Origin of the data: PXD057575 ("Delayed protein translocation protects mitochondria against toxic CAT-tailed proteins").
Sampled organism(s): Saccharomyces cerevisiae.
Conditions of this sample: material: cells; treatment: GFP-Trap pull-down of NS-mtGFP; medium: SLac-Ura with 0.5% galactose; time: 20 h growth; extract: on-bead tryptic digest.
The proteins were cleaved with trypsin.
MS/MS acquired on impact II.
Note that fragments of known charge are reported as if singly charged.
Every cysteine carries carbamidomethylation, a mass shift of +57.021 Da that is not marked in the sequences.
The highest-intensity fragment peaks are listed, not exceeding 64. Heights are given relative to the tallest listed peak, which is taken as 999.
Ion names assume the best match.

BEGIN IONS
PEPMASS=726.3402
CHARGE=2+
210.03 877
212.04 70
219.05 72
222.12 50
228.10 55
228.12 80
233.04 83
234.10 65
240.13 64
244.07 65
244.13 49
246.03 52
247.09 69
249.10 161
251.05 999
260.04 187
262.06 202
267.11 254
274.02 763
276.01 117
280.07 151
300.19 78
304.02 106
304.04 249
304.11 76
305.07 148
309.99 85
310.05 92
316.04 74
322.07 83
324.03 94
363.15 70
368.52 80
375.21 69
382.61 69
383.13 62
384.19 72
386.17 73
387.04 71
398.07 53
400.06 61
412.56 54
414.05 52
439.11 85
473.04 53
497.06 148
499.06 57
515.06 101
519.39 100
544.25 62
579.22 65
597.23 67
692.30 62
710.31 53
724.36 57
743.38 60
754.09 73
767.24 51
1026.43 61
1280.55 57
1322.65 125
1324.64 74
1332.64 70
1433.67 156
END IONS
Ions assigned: 1322.65 y11; 267.11 b2 +EH; 597.23 b5 +NTD; 710.31 b6 +L; 724.36 y6-18; 249.10 b2-18; 363.15 b3-18; 579.22 b5-18; 692.30 b6-18; 1026.43 b9-17
Ranked matches:
- EHNTDLFADYVK | highly likely
Monoisotopic mass: 1450.6729 Da
Error: -4.8 ppm
Matched intensity: 12%
Backbone bonds with an ion: 4 of 11
Source protein: Galactose-1-phosphate uridylyltransferase (GAL7, P08431)
Residues: 208-219
Observed mass: 1450.666 Da